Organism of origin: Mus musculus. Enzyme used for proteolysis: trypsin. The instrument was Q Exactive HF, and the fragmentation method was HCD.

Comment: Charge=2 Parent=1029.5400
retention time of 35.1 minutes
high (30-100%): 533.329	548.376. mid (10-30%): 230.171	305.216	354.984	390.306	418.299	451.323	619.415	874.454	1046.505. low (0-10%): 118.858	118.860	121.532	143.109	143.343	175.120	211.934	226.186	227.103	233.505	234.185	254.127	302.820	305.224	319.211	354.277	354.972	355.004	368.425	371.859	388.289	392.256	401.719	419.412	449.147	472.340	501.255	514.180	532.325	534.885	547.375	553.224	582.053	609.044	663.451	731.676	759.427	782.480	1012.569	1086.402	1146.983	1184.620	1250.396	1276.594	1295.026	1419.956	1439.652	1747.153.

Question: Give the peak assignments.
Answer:
- 451.323: y1 +K(tmtpro)
- 548.376: y2 +P
- 619.415: y3 +A
- 782.480: y4 +Y
- 1012.569: y6 +TE
- 1184.620: y8 +GD
- 418.299: b1 +(tmtpro)-I
- 533.329: b2 +D
- 759.427: b4 +PE
- 874.454: b5 +D
- 1046.505: b7 +GD
- 1276.594: b9 +TE
- 1439.652: b10 +Y
- 390.306: a1
- 227.103: internal PE
- 514.180: internal PEDGD
- 305.216: cleaved tag

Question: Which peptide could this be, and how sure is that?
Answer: (tmtpro)-IDPEDGDTEYAPK(tmtpro)
How sure: secure

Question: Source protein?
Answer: Immunoglobulin heavy variable 14-1 (Ighv14-1, A0A075B5R4), residues 70 to 82; the same sequence is also encoded elsewhere (other genes: 1).